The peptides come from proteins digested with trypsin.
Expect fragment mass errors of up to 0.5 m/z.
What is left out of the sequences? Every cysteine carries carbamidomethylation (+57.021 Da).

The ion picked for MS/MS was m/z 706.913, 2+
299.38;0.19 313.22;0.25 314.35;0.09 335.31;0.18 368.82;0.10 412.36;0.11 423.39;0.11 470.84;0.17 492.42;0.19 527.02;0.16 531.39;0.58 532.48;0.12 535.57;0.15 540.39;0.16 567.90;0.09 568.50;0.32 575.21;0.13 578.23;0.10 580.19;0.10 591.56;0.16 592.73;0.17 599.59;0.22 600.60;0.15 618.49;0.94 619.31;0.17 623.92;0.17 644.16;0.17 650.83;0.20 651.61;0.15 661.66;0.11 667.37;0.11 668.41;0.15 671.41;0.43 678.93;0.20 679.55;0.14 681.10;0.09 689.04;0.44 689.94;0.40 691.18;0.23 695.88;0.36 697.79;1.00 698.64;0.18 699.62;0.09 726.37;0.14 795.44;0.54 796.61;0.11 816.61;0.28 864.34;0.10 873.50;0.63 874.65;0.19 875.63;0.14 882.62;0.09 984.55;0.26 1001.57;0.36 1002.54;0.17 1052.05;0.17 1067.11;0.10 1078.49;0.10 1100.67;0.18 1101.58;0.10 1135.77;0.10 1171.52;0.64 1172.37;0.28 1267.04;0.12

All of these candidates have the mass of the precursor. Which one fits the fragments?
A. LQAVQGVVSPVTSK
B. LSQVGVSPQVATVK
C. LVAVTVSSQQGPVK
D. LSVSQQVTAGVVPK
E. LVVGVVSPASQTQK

Best fit: A
Matching the b and y ions to the spectrum gives 16 for A, 3 for B, 3 for C, 3 for D and 7 for E.

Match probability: 99%
Peak labels: 335.31 is y3, 531.39 is y5, 618.49 is y6, 816.61 is y8, 873.50 is y9, 1001.57 is y10, 1100.67 is y11, 1171.52 is y12, 313.22 is b3, 412.36 is b4, 540.39 is b5, 795.44 is b8, 882.62 is b9, 1078.49 is b11, 984.55 is y10-NH3, 697.79 is parent-H2O++, 532.48 is y5 M+1, 619.31 is y6 M+1, 796.61 is b8 M+1, 874.65 is y9 M+1, 1002.54 is y10 M+1, 1101.58 is y11 M+1, 1172.37 is y12 M+1